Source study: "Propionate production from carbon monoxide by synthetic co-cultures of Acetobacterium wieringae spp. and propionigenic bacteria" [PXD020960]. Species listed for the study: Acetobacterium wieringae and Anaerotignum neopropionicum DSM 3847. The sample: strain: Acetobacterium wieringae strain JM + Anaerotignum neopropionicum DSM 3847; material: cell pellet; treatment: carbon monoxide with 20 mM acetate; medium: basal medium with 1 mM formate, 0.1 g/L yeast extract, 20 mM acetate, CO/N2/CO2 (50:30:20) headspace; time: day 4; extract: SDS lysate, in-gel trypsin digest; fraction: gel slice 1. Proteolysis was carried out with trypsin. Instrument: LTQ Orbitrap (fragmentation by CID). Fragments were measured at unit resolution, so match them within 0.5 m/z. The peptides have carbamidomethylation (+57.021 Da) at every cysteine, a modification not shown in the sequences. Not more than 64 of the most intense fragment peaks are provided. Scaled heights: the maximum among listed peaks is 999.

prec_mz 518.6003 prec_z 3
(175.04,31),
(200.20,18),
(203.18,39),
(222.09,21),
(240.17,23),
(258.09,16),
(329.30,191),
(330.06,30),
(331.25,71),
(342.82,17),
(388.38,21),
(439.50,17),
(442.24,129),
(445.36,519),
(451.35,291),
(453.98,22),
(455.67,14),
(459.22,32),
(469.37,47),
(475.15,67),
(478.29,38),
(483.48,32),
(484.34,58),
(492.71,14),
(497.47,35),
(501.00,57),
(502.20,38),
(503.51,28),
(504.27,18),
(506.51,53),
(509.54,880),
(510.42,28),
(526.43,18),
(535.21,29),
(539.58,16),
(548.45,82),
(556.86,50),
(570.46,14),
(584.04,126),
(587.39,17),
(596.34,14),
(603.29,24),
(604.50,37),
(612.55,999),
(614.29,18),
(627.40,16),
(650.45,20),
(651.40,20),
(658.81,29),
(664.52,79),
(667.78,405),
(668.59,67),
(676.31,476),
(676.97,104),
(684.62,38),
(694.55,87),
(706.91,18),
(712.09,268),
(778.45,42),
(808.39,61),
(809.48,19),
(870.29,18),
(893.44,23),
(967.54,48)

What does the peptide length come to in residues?
The peptide is 16 residues long.

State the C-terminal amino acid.
Arginine (R)

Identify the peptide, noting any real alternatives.
MAQGAKPGEGGQLPGR
Probability: 0.99

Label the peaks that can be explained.
203.18,b2+
329.30,y3+
331.25,b3+
388.38,b4+
442.24,y4+
451.35,y14+++
459.22,b5+
556.86,b12++
584.04,y12++
612.55,y13++
676.31,y14++
712.09,y15++

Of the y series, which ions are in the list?
y3, y4, y12, y13, y14 and y15.